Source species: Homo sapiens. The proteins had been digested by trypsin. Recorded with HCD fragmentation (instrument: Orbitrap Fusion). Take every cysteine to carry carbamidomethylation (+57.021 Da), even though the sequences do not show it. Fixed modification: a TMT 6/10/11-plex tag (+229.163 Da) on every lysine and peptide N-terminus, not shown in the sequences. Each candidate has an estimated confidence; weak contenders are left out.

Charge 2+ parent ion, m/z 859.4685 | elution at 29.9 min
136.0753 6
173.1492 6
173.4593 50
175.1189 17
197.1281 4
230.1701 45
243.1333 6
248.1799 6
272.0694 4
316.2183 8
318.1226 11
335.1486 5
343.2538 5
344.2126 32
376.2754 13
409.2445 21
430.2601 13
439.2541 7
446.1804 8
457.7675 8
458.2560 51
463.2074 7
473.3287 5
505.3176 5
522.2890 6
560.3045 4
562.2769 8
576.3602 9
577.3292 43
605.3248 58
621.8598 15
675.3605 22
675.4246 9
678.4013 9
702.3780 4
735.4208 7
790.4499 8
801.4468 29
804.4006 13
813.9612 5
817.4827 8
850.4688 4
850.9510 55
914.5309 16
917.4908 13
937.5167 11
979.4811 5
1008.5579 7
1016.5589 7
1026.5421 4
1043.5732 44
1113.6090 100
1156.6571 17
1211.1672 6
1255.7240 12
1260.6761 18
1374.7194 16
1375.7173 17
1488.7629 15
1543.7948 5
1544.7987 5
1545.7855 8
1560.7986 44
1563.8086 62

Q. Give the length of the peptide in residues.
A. The peptide has 12 residues.

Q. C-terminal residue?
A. R, arginine.

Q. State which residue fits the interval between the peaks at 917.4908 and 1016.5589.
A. gap=99.0681; residue=valine (V); residue mass=99.0684

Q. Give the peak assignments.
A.
y1 +R 175.1189
y2 +C 335.1486
y3 +Q 463.2074
y4 +V 562.2769
y5 +I 675.3605
y6 +E 804.4006
y7 +I 917.4908
y8 +V 1016.5589
y9 +P 1113.6090
y10 +F 1260.6761
y11 +N 1374.7194
b1 +N 344.2126
b2 +N 458.2560
b3 +F 605.3248
b4 +P 702.3780
b5 +V 801.4468
b6 +I 914.5309
b7 +E 1043.5732
b8 +I 1156.6571
b9 +V 1255.7240
y2-NH3 318.1226
y3-NH3 446.1804
b7-NH3 1026.5421
a1 316.2183
a2 430.2601
a3 577.3292
precursor-H2O++ 850.4688
precursor-NH3++ 850.9510
int PV 197.1281
int IE 243.1333
int PVIE 439.2541
intact tag 230.1701
y11 M+1 1375.7173

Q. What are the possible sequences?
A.
1. NNFPVIEIVQCR, 0.99